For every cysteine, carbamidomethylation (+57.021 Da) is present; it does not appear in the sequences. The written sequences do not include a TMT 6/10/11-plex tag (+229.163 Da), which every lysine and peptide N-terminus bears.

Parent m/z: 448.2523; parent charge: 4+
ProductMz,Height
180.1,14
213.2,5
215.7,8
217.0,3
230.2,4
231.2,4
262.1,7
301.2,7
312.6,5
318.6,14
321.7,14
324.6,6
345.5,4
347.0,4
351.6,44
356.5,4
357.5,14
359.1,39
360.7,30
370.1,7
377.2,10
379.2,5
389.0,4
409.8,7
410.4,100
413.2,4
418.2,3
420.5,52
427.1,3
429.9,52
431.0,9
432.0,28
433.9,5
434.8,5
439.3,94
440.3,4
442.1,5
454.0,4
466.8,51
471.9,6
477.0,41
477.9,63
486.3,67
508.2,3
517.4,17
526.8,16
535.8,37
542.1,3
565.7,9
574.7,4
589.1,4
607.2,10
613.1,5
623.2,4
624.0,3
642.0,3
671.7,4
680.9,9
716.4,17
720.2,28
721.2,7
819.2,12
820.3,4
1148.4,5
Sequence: LYTLVLTDPDAPSR 0.99
Modifications: only the fixed ones
Elemental formula: C78[13C]4H133N18[15N]O25
Calculated monoisotopic mass: 1788.9825 Da
Mass error: -1.3 ppm
Backbone bonds with an ion: 10 of 13
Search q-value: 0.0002
Organism: Mus musculus
Measured neutral mass: 1788.980 Da
Stretches of unproven order: L1-T3, S13-R14
Labelled peaks: 180.1 is y3++, 262.1 is y2+, 321.7 is y6++, 359.1 is y3+, 360.7 is b4++, 379.2 is y7++, 420.5 is y8-H2O++, 429.9 is y4+, 431.0 is y4+ 13C, 466.8 is b6++, 477.9 is a2+, 486.3 is y9++, 517.4 is b7++, 535.8 is y10++, 565.7 is b8-H2O++, 574.7 is b8++, 589.1 is b3-H2O+, 607.2 is b3+, 623.2 is b9++, 642.0 is y6+, 671.7 is b10-H2O++, 680.9 is b10++, 716.4 is b11++, 720.2 is b4+, 721.2 is b4+ 13C, 819.2 is b5+, 820.3 is b5+ 13C, 1148.4 is b8+

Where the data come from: The analysed material came from Mus musculus. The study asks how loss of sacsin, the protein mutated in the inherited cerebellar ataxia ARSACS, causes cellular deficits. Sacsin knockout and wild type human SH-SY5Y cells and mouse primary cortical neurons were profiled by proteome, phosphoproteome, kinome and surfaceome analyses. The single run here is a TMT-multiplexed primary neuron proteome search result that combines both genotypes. Proteolytic enzyme: trypsin. These are CID spectra. Fragment m/z values are accurate only to about 0.5.